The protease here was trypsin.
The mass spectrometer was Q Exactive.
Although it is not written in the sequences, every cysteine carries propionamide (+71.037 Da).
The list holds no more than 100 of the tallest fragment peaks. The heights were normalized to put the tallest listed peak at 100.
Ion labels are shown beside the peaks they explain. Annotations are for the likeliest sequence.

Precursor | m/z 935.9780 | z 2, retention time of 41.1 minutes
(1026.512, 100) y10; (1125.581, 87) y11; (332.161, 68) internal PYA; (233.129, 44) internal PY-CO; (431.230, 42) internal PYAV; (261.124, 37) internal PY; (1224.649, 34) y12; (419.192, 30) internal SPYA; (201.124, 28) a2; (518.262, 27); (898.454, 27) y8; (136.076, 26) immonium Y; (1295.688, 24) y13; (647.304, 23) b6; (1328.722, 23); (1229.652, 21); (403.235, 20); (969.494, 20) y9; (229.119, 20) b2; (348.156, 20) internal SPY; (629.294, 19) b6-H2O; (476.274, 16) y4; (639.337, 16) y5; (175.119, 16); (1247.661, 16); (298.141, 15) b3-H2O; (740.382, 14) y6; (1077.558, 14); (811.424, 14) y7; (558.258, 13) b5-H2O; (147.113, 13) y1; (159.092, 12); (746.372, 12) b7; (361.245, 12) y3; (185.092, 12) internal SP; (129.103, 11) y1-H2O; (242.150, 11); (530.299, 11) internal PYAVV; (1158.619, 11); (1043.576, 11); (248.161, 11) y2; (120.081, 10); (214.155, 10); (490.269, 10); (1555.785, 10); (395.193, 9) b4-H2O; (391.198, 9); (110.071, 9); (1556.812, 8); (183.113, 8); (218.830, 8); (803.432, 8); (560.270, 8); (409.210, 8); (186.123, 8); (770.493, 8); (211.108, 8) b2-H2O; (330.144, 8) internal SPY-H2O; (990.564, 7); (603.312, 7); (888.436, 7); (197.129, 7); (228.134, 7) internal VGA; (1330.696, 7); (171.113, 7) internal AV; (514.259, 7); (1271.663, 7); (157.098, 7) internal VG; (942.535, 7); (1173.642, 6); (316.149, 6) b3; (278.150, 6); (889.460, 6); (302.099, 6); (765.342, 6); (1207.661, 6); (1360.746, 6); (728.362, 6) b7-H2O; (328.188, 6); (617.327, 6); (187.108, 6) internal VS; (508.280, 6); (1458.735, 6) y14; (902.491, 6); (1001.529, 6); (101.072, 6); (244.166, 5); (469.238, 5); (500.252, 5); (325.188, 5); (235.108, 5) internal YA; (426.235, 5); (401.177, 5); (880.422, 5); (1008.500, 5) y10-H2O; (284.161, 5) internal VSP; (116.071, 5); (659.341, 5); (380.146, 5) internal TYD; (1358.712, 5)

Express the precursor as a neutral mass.
The calculation (m/z − 1.00728) × 2 returns 1869.941 Da.

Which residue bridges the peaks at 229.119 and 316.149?
Delta = 87.030; match: serine (S) (residue mass 87.032).

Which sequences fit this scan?
EVSPYAVVGASATYDLTK
Confidence: 99%

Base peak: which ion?
m/z 1026.512 corresponds to y10, i.e. the last 10 residues (GASATYDLTK), charge 1+.

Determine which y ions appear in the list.
y1, y2, y3, y4, y5, y6, y7, y8, y9, y10, y11, y12, y13 and y14.

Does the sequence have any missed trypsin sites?
Missed sites: 0.